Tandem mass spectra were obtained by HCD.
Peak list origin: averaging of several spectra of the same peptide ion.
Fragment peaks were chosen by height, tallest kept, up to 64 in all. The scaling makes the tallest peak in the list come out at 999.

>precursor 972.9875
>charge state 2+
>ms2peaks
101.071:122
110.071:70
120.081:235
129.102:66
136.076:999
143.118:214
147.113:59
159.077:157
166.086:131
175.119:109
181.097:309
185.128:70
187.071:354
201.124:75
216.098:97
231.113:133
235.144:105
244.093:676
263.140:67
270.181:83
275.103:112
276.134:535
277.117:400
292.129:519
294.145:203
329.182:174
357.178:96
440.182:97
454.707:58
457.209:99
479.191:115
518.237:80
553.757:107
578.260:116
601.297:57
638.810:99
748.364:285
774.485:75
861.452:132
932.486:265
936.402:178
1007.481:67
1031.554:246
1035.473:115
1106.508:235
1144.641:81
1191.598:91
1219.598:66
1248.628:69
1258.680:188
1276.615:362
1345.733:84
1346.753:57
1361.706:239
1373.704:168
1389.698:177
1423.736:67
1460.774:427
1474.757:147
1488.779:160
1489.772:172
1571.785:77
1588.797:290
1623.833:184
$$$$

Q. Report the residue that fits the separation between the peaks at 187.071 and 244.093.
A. The gap is 57.022, which matches glycine (G), residue mass 57.021.

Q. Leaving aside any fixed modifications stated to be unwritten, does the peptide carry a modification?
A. Yes. The peptide carries the following: a sodium ion in place of a proton on the C-terminus.

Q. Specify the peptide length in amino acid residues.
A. Residue count: 18.

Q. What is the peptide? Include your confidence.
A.
1. DAGINTDNIVALGLVYQF with a sodium ion in place of a proton (+21.982 Da) (unlocalised) - 0.99

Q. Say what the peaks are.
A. 479.191 -> y3; 578.260 -> y4; 748.364 -> y6; 861.452 -> y7; 932.486 -> y8; 1031.554 -> y9; 1144.641 -> y10; 1258.680 -> y11; 1373.704 -> y12; 1474.757 -> y13; 1588.797 -> y14; 187.071 -> b2; 244.093 -> b3; 357.178 -> b4; 1571.785 -> y14-NH3; 159.077 -> a2; 216.098 -> a3; 329.182 -> a4; 185.128 -> internal AL; 235.144 -> internal VY-CO; 263.140 -> internal VY; 270.181 -> internal GLV; 292.129 -> internal YQ; 101.071 -> imm. Q; 120.081 -> imm. F; 136.076 -> imm. Y

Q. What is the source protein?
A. Outer membrane porin C (ompC, P06996), residues 350 to 367.

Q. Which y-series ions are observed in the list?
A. y3, y4, y6, y7, y8, y9, y10, y11, y12, y13 and y14.

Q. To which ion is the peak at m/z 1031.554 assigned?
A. m/z: 1031.554 | Ion: y9 | Description: the last 9 residues (VALGLVYQF), charge 1+